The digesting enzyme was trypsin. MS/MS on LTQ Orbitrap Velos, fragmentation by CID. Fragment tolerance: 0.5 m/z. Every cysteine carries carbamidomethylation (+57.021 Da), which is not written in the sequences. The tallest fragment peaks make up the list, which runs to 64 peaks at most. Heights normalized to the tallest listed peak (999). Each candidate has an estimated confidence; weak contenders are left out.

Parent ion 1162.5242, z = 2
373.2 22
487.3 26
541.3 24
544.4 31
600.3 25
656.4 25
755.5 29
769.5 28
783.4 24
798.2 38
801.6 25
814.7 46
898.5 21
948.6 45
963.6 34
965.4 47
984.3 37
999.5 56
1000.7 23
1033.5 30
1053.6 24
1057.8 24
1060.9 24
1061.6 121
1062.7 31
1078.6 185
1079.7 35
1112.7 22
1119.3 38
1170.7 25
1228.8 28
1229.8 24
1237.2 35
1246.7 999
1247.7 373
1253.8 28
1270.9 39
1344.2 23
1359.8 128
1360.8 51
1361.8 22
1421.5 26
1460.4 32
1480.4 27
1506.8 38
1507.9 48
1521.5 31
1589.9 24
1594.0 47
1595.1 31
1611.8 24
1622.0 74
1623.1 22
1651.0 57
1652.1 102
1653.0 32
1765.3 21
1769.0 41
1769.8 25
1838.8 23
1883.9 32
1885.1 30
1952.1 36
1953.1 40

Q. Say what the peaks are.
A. y11 at 1246.7 | y11 isotope at 1247.7 | b8 or y9 at 1078.6 | y12 at 1359.8 | b8-NH3 at 1061.6 | y14 at 1622.0 | y12 isotope at 1360.8 | b7 at 965.4 | b7-NH3 at 948.6 | y15 at 1769.0 | y8 at 963.6 | y16 at 1883.9 | b8-NH3 isotope at 1062.7 | y16 isotope at 1885.1 | y4 at 487.3 | y3 at 373.2 | y14 isotope at 1623.1

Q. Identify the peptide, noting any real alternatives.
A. YNYDFDFLPADSEFLNPEK (firm)

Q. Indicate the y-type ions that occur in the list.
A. y3, y4, y8, y11, y12, y14, y15 and y16.

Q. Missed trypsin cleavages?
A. No site was missed.

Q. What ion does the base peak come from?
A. m/z 1246.7 is assigned as y11, that is, the last 11 residues (PADSEFLNPEK), charge 1+.